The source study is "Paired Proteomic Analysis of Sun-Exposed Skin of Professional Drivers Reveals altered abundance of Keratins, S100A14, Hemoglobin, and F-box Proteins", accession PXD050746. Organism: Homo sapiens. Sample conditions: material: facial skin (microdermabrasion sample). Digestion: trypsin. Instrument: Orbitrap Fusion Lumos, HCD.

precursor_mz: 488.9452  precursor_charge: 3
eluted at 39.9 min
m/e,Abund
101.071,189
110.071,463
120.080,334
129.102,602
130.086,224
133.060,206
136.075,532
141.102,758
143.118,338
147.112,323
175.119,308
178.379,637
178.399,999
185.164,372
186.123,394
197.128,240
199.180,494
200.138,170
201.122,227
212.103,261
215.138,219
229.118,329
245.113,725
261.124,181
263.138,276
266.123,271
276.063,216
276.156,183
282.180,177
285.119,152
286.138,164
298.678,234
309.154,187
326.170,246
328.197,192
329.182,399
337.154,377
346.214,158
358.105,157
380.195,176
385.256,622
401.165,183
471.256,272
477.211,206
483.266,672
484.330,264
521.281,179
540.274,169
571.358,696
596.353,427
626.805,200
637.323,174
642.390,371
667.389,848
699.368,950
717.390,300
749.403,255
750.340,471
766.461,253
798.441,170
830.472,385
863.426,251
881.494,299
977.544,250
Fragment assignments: y1 at 147.112, y3 at 346.214, y4 at 483.266, y5 at 596.353, y5(2+) at 298.678, y6 at 667.389, y7 at 766.461, y8 at 881.494, b1 at 186.123, b4 at 471.256, b6 at 699.368, b7 at 798.441, y1-H2O at 129.102, y1-NH3 at 130.086, y2-H2O at 200.138, y2-NH3 at 201.122, y3-H2O at 328.197, y3-NH3 at 329.182, y9-NH3 at 977.544, b2-NH3 at 282.180, b2-H2O(2+) at 141.102, internal LGD at 286.138, internal GDLD at 401.165, immonium Q at 101.071, immonium H at 110.071
ID: (+57.02)-KLGDLDVALHQAK (confidence 75%); alternatively K(+57.02)LGDLDVALHQAK (confidence 10%)
From protein: Keratin, type II cytoskeletal 79 (KRT79, Q5XKE5) | Position in protein: 407-419 | Taxon: Homo sapiens | Neutral mass: 1463.814 Da